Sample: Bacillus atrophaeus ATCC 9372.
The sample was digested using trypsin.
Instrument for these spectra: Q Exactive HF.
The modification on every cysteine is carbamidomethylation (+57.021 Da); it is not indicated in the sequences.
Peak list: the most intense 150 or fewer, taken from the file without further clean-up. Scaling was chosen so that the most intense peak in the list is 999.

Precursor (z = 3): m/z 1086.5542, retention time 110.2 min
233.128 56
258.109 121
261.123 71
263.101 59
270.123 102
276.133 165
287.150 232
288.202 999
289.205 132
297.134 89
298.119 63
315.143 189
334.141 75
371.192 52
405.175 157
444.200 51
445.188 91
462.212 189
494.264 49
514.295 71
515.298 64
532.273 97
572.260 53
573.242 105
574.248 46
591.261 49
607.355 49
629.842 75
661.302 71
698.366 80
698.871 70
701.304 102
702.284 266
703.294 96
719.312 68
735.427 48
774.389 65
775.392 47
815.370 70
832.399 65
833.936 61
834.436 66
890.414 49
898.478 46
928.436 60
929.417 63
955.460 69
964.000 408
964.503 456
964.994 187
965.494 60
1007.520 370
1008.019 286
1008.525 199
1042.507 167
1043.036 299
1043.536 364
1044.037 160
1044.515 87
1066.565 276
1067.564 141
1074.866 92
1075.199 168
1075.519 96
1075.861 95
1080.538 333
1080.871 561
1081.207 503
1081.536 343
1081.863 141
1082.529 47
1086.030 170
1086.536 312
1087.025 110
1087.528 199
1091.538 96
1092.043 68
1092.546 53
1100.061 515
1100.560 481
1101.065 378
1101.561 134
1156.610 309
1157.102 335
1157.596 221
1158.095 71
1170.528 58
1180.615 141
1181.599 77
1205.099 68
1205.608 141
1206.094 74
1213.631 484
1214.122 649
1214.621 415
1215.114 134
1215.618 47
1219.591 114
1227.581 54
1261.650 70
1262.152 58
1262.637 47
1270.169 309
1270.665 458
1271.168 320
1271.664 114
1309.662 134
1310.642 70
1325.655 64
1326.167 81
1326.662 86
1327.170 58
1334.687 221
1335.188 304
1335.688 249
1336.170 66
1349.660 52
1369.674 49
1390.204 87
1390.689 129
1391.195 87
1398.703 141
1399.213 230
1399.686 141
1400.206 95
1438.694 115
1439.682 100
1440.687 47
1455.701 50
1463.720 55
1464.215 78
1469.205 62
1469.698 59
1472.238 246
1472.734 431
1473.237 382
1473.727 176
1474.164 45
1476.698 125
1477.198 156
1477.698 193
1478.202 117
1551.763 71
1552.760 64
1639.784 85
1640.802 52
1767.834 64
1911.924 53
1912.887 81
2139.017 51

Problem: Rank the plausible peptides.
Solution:
  QWFQELNLNASPYGTIHSAIALRDEDLR | 99%

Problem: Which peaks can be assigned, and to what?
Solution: 288.202 (y2); 1214.122 (y22²⁺+i); 1080.871 (p-H2O³⁺+i); 1100.061 (y20²⁺); 1081.207 (p-H2O³⁺+2i); 1213.631 (y22²⁺); 1100.560 (y20²⁺+i); 1270.665 (y23²⁺+i); 964.503 (y17²⁺+i); 1472.734 (y26²⁺+i); 1214.621 (y22²⁺+2i); 964.000 (y17²⁺); 1473.237 (y26²⁺+2i); 1101.065 (y20²⁺+2i); 1007.520 (y18²⁺); 1043.536 (y19²⁺+i); 1081.536 (p-H2O³⁺+3i); 1157.102 (y21²⁺+i); 1080.538 (p-H2O³⁺); 1271.168 (y23²⁺+2i); 1156.610 (y21²⁺); 1270.169 (y23²⁺); 1335.188 (y24²⁺+i); 1043.036 (y19²⁺); 1008.019 (y18²⁺+i); 702.284 (b5-NH3); 1335.688 (y24²⁺+2i); 1472.238 (y26²⁺); 287.150 (a2); 1399.213 (y25²⁺+i); 1157.596 (y21²⁺+2i); 1334.687 (y24²⁺); 1008.525 (y18²⁺+2i); 1477.698 (b26-H2O²⁺+2i); 462.212 (b3); 315.143 (b2); 1473.727 (y26²⁺+3i); 1042.507 (b8-NH3); 276.133 (FQ internal); 1044.037 (y19²⁺+2i); 1477.198 (b26-H2O²⁺+i); 1398.703 (y25²⁺); 1205.608 (y22-NH3²⁺+i); 1215.114 (y22²⁺+3i); 1101.561 (y20²⁺+3i); 289.205 (y2+i); 1476.698 (b26-H2O²⁺); 258.109 (QE internal); 1478.202 (b26-H2O²⁺+3i); 1271.664 (y23²⁺+3i); 1219.591 (b22-NH3²⁺); 573.242 (b4-NH3); 701.304 (b5-H2O); 532.273 (y4); 703.294 (b5-NH3+i); 1091.538 (y20-NH3²⁺); 445.188 (b3-NH3); 297.134 (b2-H2O); 1390.204 (y25-NH3²⁺); 698.366 (y12²⁺); 1464.215 (y26-NH3²⁺+i); 629.842 (y11²⁺); 261.123 (PY internal); 1158.095 (y21²⁺+3i); 1261.650 (y23-NH3²⁺); 815.370 (b6-NH3); 698.871 (y12²⁺+i); 719.312 (b5); 1205.099 (y22-NH3²⁺); 1092.043 (y20-NH3²⁺+i); 834.436 (y15²⁺+i); 832.399 (b6); 929.417 (b7-NH3); 298.119 (b2-NH3); 833.936 (y15²⁺); 928.436 (b7-H2O); 1262.152 (y23-NH3²⁺+i); 233.128 (PY-CO internal); 1463.720 (y26-NH3²⁺); 1227.581 (b10-NH3); 572.260 (b4-H2O); 1092.546 (y20-NH3²⁺+2i); 371.192 (QEL internal); 444.200 (b3-H2O); 494.264 (y8²⁺); 574.248 (b4-NH3+i); 898.478 (y7-H2O)
Likely interfering peptide: DFAASELEENPAYQYAVVR [z=2] - 263.101 (b2); 334.141 (b3); 405.175 (b4); 607.355 (y5); 1066.565 (y9); 1180.615 (y10); 1438.694 (y12)